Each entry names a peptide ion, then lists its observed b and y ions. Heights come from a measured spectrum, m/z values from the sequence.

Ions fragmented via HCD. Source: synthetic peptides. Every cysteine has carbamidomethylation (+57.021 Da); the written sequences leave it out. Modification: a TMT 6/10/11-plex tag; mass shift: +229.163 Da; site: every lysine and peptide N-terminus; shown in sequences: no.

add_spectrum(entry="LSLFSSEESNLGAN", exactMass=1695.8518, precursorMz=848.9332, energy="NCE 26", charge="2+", peaks=[(133.061,80,"y1"),(204.098,27,"y2"),(261.119,49,"y3"),(343.254,13,"b1"),(374.203,44,"y4"),(430.286,11,"b2"),(543.370,44,"b3"),(575.278,9,"y6"),(690.439,100,"b4"),(704.321,4,"y7"),(777.471,60,"b5"),(864.503,40,"b6"),(993.545,60,"b7"),(1122.588,62,"b8"),(1209.620,27,"b9"),(1323.663,47,"b10"),(1436.747,24,"b11"),(1493.769,7,"b12")])

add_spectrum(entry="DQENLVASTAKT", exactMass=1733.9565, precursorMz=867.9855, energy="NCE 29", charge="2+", peaks=[(345.197,40,"b1"),(473.256,20,"b2"),(477.323,20,"y2"),(548.361,20,"y3"),(602.298,20,"b3"),(649.408,10,"y4"),(716.341,20,"b4"),(736.440,30,"y5"),(807.477,50,"y6"),(808.456,100,"b11++"),(829.425,40,"b5"),(906.546,30,"y7"),(928.494,30,"b6"),(999.531,20,"b7")])

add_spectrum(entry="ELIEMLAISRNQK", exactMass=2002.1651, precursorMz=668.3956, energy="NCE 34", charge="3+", peaks=[(309.692,3,"y3++"),(359.213,86,"b1"),(376.276,53,"y1"),(387.743,9,"y4++"),(431.259,12,"y5++"),(472.297,46,"b2"),(487.801,10,"y6++"),(504.334,23,"y2"),(523.319,16,"y7++"),(579.861,17,"y8++"),(585.381,37,"b3"),(618.377,58,"y3"),(645.382,100,"y9++"),(693.405,31,"b10++"),(709.903,47,"y10++"),(714.424,67,"b4"),(750.426,9,"b11++"),(766.445,43,"y11++"),(814.456,9,"b12++"),(822.987,62,"y12++"),(845.464,46,"b5"),(861.510,8,"y5"),(958.548,19,"b6"),(974.594,2,"y6"),(1029.585,26,"b7"),(1045.632,6,"y7"),(1142.669,8,"b8"),(1158.716,3,"y8")])

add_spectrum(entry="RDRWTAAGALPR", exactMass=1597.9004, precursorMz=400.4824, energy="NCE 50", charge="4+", peaks=[(136.589,2,"y2++"),(175.119,100,"y1"),(193.132,1,"y3++"),(193.639,5,"b1++"),(219.805,3,"b3+++"),(251.153,13,"b2++"),(272.172,63,"y2"),(315.514,2,"b5+++"),(329.203,8,"b3++"),(378.722,2,"y8++"),(385.256,7,"y3"),(386.271,8,"b1"),(405.219,2,"y11+++"),(422.243,3,"b4++"),(443.253,4,"b10+++"),(456.293,4,"y4"),(472.767,5,"b5++"),(501.298,12,"b2"),(508.285,3,"b6++"),(513.314,9,"y5"),(543.804,1,"b7++"),(549.812,1,"y10++"),(584.352,3,"y6")])

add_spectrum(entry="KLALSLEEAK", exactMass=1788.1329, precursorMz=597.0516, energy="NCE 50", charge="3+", peaks=[(294.218,67,"b1++"),(350.760,72,"b2++"),(376.276,42,"y1"),(386.278,100,"b3++"),(442.820,35,"b4++"),(447.313,40,"y2"),(486.336,31,"b5++"),(542.878,4,"b6++"),(576.355,20,"y3"),(587.428,55,"b1"),(607.400,3,"b7++"),(700.512,27,"b2"),(705.398,15,"y4"),(771.549,27,"b3"),(818.482,4,"y5"),(884.633,10,"b4"),(905.514,6,"y6"),(971.665,7,"b5"),(1018.598,2,"y7"),(1084.749,2,"b6"),(1089.635,2,"y8"),(1213.792,2,"b7")])

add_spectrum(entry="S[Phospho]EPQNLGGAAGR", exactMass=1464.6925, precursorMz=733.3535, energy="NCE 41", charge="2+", peaks=[(175.119,73,"y1"),(232.140,13,"y2"),(303.178,15,"y3"),(374.215,13,"y4"),(397.169,27,"b1"),(431.236,16,"y5"),(470.752,3,"y10++"),(488.258,40,"y6"),(526.211,10,"b2"),(601.342,25,"y7"),(715.385,23,"y8"),(751.323,5,"b4"),(843.443,9,"y9"),(865.365,7,"b5"),(940.496,100,"y10"),(1069.538,9,"y11")])

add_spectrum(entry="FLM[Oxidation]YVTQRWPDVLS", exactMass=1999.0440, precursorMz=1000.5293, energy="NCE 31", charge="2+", peaks=[(377.239,6,"b1"),(490.323,4,"b2"),(530.282,2,"y5"),(637.358,1,"b3"),(642.852,2,"b8++"),(716.361,1,"y6"),(735.892,2,"b9++"),(800.421,1,"b4"),(841.932,11,"b11++"),(872.462,1,"y7"),(891.466,3,"b12++"),(899.490,2,"b5"),(948.008,6,"b13++"),(1000.521,100,"y8"),(1101.569,2,"y9"),(1200.637,1,"y10"),(1363.700,1,"y11")])

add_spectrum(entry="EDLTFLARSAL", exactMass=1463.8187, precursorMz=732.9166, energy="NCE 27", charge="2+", peaks=[(203.139,5,"y2"),(290.171,4,"y3"),(359.213,28,"b1"),(446.272,6,"y4"),(474.240,100,"b2"),(517.309,6,"y5"),(587.324,12,"b3"),(588.335,55,"b8++"),(630.393,5,"y6"),(631.851,16,"b9++"),(667.369,42,"b10++"),(688.371,13,"b4"),(777.462,9,"y7"),(835.440,16,"b5"),(878.509,8,"y8"),(948.524,6,"b6"),(991.594,39,"y9"),(1019.561,4,"b7"),(1106.620,9,"y10")])

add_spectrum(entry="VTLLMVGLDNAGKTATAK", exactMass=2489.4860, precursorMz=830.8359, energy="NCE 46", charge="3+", peaks=[(329.239,72,"b1"),(376.276,50,"y1"),(430.286,100,"b2"),(447.313,19,"y2"),(539.355,3,"y6++"),(543.370,80,"b3"),(548.361,20,"y3"),(567.866,4,"y7++"),(619.398,14,"y4"),(656.454,79,"b4"),(660.406,12,"y9++"),(720.445,18,"y5"),(787.495,38,"b5"),(802.972,5,"y12++"),(886.031,3,"b13++"),(886.563,12,"b6"),(943.585,12,"b7"),(1134.725,3,"y7")])

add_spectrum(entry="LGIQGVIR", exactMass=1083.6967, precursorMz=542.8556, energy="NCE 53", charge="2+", peaks=[(175.119,90,"y1"),(288.203,11,"y2"),(343.254,35,"b1"),(387.271,3,"y3"),(400.276,100,"b2"),(444.293,7,"y4"),(513.360,53,"b3"),(572.352,3,"y5"),(641.418,34,"b4"),(685.436,2,"y6"),(698.440,25,"b5"),(742.457,6,"y7")])

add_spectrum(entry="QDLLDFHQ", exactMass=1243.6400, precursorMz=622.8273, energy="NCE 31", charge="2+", peaks=[(147.076,8,"y1"),(284.135,21,"y2"),(358.229,4,"b1"),(431.204,13,"y3"),(473.256,14,"b2"),(546.231,2,"y4"),(549.793,10,"b7++"),(586.340,14,"b3"),(699.424,10,"b4"),(772.399,2,"y6"),(814.451,100,"b5"),(961.519,53,"b6"),(1098.578,3,"b7")])

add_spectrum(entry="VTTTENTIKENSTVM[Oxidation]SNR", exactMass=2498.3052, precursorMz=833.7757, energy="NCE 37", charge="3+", peaks=[(175.119,58,"y1"),(289.162,17,"y2"),(329.239,100,"b1"),(376.194,25,"y3"),(430.286,33,"b2"),(531.334,25,"b3"),(632.382,25,"b4"),(705.864,8,"y10++"),(723.932,58,"b9++"),(761.424,42,"b5"),(788.453,42,"b10++"),(845.475,33,"b11++"),(875.467,33,"b6"),(888.991,17,"b12++"),(939.515,33,"b13++"),(976.515,25,"b7"),(989.049,25,"b14++"),(1089.599,8,"b8"),(1163.104,8,"b17++")])

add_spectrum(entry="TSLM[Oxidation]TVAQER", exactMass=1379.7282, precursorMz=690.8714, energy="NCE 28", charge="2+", peaks=[(175.119,100,"y1"),(304.162,7,"y2"),(331.218,48,"b1"),(418.250,18,"b2"),(432.220,5,"y3"),(503.257,12,"y4"),(531.334,19,"b3"),(602.326,17,"y5"),(678.369,11,"b4"),(703.373,14,"y6"),(779.417,8,"b5"),(850.409,5,"y7"),(878.485,15,"b6"),(949.523,12,"b7"),(963.493,5,"y8"),(1050.525,10,"y9"),(1077.581,6,"b8"),(1206.624,15,"b9")])

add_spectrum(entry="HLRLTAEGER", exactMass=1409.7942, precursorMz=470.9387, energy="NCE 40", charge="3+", peaks=[(175.119,100,"y1"),(184.118,8,"b1++"),(304.162,2,"y2"),(318.711,17,"b3++"),(361.183,38,"y3"),(367.229,58,"b1"),(425.777,5,"b5++"),(461.295,10,"b6++"),(480.313,17,"b2"),(490.226,16,"y4"),(522.793,8,"y9++"),(525.817,18,"b7++"),(554.327,14,"b8++"),(561.263,28,"y5"),(618.849,13,"b9++"),(662.310,38,"y6"),(775.394,29,"y7"),(1107.647,2,"b8")])